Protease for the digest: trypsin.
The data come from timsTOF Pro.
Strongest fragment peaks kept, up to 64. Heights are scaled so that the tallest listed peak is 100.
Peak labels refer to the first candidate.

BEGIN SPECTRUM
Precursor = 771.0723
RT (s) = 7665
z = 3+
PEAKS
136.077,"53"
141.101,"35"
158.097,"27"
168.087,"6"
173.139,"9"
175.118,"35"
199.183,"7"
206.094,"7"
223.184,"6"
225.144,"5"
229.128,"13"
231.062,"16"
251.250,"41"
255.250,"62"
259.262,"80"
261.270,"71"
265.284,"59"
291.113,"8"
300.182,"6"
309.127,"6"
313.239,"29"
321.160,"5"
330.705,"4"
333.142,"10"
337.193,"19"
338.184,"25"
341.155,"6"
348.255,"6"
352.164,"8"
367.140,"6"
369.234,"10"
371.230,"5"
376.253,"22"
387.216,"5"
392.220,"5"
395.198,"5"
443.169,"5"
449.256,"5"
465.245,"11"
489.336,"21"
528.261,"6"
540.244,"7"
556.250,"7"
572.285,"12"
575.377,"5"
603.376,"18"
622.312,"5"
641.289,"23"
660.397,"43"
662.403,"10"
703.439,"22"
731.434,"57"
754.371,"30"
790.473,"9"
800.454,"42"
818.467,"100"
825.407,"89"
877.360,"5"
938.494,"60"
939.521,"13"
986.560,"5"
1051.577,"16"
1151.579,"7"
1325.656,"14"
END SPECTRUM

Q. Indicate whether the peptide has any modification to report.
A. The answer is yes: a TMTpro tag on the N-terminus and carbamidomethylation on C11.

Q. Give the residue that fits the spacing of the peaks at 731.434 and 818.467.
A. Observed 87.033, residue mass 87.032, matched to serine (S).

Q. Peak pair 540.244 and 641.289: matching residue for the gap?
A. The gap comes to 101.045. The residue that fits is threonine (T), residue mass 101.048.

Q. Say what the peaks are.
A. 136.077 is imm(Y), 175.118 is y1+, 321.160 is y2-NH3+, 338.184 is y2+, 348.255 is a1+, 376.253 is b1+, 443.169 is internal-PAGGC(cam), 489.336 is b2+, 540.244 is y4+, 575.377 is a3+, 603.376 is b3+, 641.289 is y5+, 660.397 is b4+, 703.439 is a5+, 731.434 is b5+, 754.371 is y6+, 790.473 is a6+, 800.454 is b6-H2O+, 818.467 is b6+, 825.407 is y7+, 938.494 is y8+, 986.560 is b8+, 1051.577 is y9+, 1325.656 is y12+

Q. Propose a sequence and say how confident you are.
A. (tmtpro)-AINGASPAGGC(cam)LIALTSDYR (confident)